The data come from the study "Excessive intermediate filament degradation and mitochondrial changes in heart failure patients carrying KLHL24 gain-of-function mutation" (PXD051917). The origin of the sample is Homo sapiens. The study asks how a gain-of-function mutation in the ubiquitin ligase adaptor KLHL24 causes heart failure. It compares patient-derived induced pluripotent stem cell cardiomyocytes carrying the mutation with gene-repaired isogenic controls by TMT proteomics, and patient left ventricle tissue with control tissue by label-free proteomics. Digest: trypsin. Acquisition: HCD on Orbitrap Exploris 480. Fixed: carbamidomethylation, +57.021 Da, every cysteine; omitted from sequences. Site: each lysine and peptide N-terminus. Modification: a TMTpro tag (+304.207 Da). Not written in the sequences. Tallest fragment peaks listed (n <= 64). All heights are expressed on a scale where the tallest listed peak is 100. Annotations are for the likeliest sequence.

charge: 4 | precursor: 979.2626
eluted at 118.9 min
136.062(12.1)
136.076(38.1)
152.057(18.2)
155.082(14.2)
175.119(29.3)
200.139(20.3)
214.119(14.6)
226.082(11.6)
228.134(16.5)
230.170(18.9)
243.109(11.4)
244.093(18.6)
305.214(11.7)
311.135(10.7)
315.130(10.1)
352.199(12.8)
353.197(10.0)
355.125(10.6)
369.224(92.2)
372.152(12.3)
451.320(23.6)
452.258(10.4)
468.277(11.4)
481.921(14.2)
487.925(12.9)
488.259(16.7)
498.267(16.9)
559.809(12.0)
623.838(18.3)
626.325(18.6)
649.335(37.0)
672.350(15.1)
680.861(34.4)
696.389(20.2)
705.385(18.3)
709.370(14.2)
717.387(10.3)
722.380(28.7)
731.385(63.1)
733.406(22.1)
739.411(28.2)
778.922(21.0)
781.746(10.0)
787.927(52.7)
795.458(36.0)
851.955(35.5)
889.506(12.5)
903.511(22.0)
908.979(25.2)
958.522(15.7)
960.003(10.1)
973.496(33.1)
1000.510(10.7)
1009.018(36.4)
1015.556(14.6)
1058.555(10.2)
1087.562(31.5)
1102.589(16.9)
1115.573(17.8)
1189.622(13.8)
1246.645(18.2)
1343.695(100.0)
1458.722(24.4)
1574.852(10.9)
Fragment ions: 136.076 -> Imm-Y, 155.082 -> PG internal, 175.119 -> y1, 200.139 -> NL-CO internal, 214.119 -> VN internal, 226.082 -> NE-H2O internal, 228.134 -> NL internal, 243.109 -> QN internal, 244.093 -> NE internal, 305.214 -> cleaved tag, 315.130 -> NEA internal, 352.199 -> y3-NH3, 353.197 -> b3(2+), 369.224 -> y3, 372.152 -> QNE internal, 498.267 -> y4, 559.809 -> b7(2+), 623.838 -> b8(2+), 626.325 -> y5, 672.350 -> y12(2+), 680.861 -> b9(2+), 705.385 -> b3, 722.380 -> y6-NH3, 731.385 -> b10(2+), 739.411 -> y6, 778.922 -> b11-H2O(2+), 787.927 -> b11(2+), 851.955 -> b12(2+), 889.506 -> b5, 908.979 -> b13(2+), 973.496 -> b14(2+), 1000.510 -> b15-NH3(2+), 1009.018 -> b15(2+), 1015.556 -> y8, 1058.555 -> b16(2+), 1102.589 -> y9, 1115.573 -> b17(2+), 1189.622 -> y10, 1246.645 -> y11, 1343.695 -> y12, 1458.722 -> y13, 1574.852 -> b11
Rank 1: REDAITQQNTIQNEAVNLLDPGSSYLLQEPPR, probability 99%
PTMs: only the fixed ones; Formula: C162[13C]7H274N46[15N]2O58; Theoretical neutral mass: 3913.0142 Da; Error: +1.8 ppm; Bonds covered: 24 of 31; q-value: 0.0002; Order not fixed by the main ion series: R1-D3, A4-I5, T6-Q7, Y25-L26